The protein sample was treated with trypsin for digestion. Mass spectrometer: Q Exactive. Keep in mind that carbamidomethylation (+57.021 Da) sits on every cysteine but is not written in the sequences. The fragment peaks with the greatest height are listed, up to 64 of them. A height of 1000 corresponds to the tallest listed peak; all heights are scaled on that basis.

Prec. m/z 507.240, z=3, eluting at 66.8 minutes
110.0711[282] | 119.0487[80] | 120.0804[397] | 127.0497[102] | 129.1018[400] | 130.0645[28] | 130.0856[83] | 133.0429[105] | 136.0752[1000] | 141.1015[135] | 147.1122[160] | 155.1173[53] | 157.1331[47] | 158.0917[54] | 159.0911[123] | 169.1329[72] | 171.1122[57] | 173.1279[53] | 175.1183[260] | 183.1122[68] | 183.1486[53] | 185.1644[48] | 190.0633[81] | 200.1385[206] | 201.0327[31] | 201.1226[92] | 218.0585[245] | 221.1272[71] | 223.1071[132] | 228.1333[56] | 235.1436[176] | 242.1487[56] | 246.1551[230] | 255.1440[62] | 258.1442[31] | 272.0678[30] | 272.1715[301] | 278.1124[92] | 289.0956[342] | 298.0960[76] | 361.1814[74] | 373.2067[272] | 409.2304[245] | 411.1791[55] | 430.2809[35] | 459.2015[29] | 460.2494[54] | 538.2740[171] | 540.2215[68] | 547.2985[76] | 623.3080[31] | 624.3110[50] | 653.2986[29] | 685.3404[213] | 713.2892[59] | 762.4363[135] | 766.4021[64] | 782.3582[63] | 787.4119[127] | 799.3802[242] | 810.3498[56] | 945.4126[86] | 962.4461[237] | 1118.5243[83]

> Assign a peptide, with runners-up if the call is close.
CGALGVYNFEHPR
Reliability: 99%

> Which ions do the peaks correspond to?
175.1183 is y(1); 272.1715 is y(2); 409.2304 is y(3); 538.2740 is y(4); 685.3404 is y(5); 799.3802 is y(6); 962.4461 is y(7); 218.0585 is b(2); 289.0956 is b(3); 459.2015 is b(5); 158.0917 is y(1)-NH3; 255.1440 is y(2)-NH3; 782.3582 is y(6)-NH3; 945.4126 is y(7)-NH3; 133.0429 is a(1); 190.0633 is a(2); 171.1122 is LG internal; 242.1487 is GAL internal; 278.1124 is YN internal; 110.0711 is immonium H; 120.0804 is immonium F; 136.0752 is immonium Y

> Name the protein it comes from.
Uncharacterized protein (MEDL_28062, A0A8S3S0N2), residues 1099 to 1111; number of other genes with the same peptide: 3.

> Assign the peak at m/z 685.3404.
The m/z 685.3404 peak is y(5), meaning the last 5 residues (FEHPR), charge 1+.

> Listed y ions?
y1, y2, y3, y4, y5, y6 and y7.

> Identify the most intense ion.
The m/z 136.0752 peak is immonium Y, meaning the immonium ion of tyrosine.